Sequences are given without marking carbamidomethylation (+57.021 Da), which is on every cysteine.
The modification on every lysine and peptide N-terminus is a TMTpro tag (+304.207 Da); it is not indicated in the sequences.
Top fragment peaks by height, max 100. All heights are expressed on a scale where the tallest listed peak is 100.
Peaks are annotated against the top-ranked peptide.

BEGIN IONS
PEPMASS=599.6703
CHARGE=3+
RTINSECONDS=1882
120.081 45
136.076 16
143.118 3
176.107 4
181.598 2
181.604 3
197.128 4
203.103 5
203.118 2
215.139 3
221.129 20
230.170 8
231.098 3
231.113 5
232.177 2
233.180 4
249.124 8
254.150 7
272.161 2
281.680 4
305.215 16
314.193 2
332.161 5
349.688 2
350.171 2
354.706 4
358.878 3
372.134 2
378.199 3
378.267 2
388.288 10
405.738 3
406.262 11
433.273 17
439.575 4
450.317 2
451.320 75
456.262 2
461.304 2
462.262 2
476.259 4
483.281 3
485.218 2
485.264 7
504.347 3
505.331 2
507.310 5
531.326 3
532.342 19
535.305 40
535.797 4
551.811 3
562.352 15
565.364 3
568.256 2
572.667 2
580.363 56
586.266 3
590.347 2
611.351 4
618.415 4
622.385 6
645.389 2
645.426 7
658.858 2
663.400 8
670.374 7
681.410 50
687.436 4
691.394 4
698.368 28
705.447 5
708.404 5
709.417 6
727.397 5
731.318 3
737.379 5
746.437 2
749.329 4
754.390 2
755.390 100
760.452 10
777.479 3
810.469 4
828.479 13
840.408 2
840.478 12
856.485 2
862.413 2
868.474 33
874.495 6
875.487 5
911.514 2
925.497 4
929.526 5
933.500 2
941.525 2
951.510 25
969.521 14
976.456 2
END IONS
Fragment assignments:
120.08  Imm-F
136.08  Imm-Y
197.13  int LT-H2O
203.10  int TE-CO
215.14  int LT
221.13  int TF-CO
231.10  int TE
231.11  int TF-H2O
249.12  int TF
254.15  int GLT-H2O
272.16  int GLT
281.68  y2-H2O++
305.22  tag ion
332.16  int TFT-H2O
350.17  int TFT
378.27  a1
405.74  y4-H2O++
406.26  b1
451.32  y1
456.26  y5-H2O++
507.31  a2
535.31  b2
562.35  y2-H2O
580.36  y2
663.40  y3-H2O
670.37  a3
681.41  y3
698.37  b3
727.40  a4
737.38  b4-H2O
755.39  b4
810.47  y4-H2O
828.48  y4
840.48  a5
868.47  b5
911.51  y5-H2O
929.53  y5
941.53  a6
951.51  b6-H2O
969.52  b6
Interpretation: TEYGLTFTEK (99%)
Bonds covered: 9 of 9; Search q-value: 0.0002; Observed mass: 1795.989 Da; Cleavage: one end was not made by the enzyme; Order taken from the database: none

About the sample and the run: Biological source: Mus musculus. The sample was digested using trypsin. Note that the data were acquired on Orbitrap Eclipse with HCD fragmentation.